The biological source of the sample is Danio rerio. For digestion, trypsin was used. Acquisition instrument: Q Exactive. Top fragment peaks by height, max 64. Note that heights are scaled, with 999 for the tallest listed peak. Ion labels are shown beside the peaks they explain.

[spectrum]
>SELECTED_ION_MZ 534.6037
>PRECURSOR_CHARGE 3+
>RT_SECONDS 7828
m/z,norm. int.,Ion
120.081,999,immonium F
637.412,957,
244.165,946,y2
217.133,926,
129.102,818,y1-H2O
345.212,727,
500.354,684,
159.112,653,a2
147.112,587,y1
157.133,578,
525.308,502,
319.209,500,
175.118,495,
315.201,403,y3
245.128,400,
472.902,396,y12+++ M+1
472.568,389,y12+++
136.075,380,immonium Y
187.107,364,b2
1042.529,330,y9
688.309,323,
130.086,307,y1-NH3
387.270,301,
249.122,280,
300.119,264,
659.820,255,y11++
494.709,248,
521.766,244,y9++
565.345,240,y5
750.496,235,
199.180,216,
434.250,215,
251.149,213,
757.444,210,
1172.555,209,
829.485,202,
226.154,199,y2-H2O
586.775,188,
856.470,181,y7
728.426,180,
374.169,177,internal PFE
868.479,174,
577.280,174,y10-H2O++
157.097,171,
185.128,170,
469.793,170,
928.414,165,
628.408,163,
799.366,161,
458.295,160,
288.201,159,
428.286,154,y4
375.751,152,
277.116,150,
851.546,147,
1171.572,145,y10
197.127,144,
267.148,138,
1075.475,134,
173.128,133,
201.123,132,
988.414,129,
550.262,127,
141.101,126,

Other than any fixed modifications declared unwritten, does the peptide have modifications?
None to report.

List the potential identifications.
VSPFEGEQYHIAPK (prob. 0.99)